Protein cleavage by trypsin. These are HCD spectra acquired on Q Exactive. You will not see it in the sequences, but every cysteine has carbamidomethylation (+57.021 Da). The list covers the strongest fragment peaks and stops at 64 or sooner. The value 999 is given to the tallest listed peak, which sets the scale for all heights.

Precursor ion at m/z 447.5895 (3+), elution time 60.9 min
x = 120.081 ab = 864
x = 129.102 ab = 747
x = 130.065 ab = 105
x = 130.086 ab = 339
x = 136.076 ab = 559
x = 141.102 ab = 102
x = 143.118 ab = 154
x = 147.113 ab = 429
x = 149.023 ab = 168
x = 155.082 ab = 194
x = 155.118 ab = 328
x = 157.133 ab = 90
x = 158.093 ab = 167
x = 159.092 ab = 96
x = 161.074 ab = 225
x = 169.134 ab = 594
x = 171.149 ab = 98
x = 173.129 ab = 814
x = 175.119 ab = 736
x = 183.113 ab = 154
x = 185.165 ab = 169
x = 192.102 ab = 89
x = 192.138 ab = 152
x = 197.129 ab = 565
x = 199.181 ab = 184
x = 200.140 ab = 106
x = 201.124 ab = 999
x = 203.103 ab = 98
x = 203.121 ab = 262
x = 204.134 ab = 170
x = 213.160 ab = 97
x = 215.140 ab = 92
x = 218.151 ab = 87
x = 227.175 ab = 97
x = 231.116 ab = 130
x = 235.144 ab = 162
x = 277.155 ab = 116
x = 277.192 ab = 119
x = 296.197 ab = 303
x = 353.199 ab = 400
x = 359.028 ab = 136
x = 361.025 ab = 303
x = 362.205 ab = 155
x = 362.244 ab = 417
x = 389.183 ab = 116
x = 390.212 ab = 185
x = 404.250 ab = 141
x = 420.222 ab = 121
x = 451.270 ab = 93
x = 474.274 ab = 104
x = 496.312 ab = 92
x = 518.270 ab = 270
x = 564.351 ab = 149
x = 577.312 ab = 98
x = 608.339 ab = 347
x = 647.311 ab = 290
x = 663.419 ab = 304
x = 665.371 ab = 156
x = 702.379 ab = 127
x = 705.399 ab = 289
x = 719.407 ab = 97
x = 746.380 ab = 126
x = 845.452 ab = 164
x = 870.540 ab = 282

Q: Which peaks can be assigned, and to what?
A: 175.119 (y1) | 390.212 (y3) | 518.270 (y4) | 647.311 (y5) | 746.380 (y6) | 845.452 (y7) | 201.124 (b2) | 496.312 (b5) | 158.093 (y1-NH3) | 183.113 (b2-H2O) | 173.129 (a2) | 296.197 (internal VPV)

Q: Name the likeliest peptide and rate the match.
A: SLVPVVVEQTNR
Probability: 99%
Next best: n/a

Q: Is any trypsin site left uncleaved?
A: None present.

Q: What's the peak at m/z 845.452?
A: m/z 845.452 is labelled y7, which refers to the last 7 residues (VVEQTNR), charge 1+.